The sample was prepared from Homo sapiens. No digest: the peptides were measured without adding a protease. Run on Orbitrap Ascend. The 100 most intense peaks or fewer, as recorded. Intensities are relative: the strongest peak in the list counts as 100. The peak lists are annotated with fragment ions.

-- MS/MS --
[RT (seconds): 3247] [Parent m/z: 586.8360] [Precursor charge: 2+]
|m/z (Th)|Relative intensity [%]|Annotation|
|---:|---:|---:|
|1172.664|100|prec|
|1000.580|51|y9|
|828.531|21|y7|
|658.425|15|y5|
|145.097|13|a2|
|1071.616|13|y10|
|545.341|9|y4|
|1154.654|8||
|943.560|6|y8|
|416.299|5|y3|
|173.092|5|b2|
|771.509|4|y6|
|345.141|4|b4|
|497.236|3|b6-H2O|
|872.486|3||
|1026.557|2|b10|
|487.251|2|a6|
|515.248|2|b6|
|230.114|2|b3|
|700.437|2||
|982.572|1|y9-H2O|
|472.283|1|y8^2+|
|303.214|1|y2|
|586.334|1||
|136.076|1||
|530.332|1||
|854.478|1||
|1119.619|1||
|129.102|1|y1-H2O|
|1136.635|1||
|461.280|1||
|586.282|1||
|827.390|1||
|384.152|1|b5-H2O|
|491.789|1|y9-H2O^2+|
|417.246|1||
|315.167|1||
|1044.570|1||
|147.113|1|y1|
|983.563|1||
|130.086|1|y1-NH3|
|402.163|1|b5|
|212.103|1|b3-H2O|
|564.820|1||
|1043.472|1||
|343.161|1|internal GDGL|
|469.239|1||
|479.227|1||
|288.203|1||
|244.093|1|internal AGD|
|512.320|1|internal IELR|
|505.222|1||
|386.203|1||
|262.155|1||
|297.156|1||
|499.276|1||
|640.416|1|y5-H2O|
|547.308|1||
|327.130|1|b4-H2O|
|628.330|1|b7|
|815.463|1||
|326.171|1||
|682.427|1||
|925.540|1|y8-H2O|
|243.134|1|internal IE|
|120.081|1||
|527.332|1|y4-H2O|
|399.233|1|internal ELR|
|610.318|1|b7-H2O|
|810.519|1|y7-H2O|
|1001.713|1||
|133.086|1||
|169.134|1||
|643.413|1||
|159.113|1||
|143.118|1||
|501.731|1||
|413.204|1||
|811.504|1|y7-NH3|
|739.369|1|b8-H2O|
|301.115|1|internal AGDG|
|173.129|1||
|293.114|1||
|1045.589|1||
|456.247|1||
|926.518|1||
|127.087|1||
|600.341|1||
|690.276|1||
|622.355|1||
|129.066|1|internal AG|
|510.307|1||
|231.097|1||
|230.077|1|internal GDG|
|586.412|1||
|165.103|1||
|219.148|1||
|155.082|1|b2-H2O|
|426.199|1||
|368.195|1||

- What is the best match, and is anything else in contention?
  - TAGDGLIELRK (high, 99%)